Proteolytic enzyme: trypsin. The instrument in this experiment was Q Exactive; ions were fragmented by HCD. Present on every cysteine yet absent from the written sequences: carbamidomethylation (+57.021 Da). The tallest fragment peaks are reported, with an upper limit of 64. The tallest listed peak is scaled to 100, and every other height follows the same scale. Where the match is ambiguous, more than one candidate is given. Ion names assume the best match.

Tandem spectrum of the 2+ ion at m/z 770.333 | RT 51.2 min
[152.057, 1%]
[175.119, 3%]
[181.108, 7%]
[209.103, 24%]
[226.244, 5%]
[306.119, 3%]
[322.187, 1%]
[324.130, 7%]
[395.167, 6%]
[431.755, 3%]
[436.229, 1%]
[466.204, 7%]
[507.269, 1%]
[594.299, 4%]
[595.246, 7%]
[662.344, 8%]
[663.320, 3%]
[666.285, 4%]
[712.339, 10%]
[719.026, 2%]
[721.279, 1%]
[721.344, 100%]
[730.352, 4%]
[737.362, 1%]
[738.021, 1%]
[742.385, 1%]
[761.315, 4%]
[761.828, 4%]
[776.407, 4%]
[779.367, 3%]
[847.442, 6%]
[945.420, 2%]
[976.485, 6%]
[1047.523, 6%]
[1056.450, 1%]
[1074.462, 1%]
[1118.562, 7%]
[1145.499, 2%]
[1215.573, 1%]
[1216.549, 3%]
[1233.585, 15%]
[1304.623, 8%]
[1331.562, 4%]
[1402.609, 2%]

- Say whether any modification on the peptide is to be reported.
  Yes. On the peptide: phosphorylation on S9.

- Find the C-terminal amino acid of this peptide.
  R (arginine).

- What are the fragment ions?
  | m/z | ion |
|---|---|
| 175.119 | y(1)+ +R |
| 322.187 | y(2)+ +F |
| 436.229 | y(3)+ +N |
| 507.269 | y(4)+ +A |
| 594.299 | y(5)+ +S |
| 945.420 | y(8)+ +ALS[Phospho] |
| 1074.462 | y(9)+ +E |
| 1145.499 | y(10)+ +A |
| 1331.562 | y(12)+ +DA |
| 1402.609 | y(13)+ +A |
| 209.103 | b(2)+ +HA |
| 324.130 | b(3)+ +D |
| 395.167 | b(4)+ +A |
| 466.204 | b(5)+ +A |
| 595.246 | b(6)+ +E |
| 666.285 | b(7)+ +A |
| 779.367 | b(8)+ +L |
| 663.320 | y(6)-H3PO4+ |
| 776.407 | y(7)-H3PO4+ |
| 847.442 | y(8)-H3PO4+ |
| 976.485 | y(9)-H3PO4+ |
| 1056.450 | y(9)-H2O+ |
| 1047.523 | y(10)-H3PO4+ |
| 1118.562 | y(11)-H3PO4+ |
| 1233.585 | y(12)-H3PO4+ |
| 1304.623 | y(13)-H3PO4+ |
| 306.119 | b(3)-H2O+ |
| 181.108 | a(2)+ |
| 721.344 | prec-H3PO4++ |

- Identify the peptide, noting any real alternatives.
  HADAAEALS[Phospho]SANFR
Probability: 0.95